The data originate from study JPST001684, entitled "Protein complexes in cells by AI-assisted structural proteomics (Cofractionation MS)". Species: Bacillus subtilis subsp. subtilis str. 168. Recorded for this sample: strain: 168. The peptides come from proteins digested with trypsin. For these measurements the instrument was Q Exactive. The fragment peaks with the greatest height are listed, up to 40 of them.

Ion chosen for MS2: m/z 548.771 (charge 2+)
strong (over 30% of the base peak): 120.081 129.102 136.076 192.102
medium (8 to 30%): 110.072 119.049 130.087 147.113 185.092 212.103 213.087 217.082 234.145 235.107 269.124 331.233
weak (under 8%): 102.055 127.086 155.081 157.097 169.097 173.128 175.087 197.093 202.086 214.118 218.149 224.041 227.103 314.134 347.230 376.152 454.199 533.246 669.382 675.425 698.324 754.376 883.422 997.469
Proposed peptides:
1. VNEFM[+15.9949]AIEK, probability 0.99
Mods: oxidation on M5; Formula: C48H77N11O16S; Theoretical neutral mass: 1095.5270 Da; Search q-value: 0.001
Peaks accounted for: y1 147.113; y6 754.376; y7 883.422; y8 997.469; b2 214.118; y1-H2O 129.102; y1-NH3 130.087; b2-NH3 197.093; immonium E 102.055; immonium F 120.081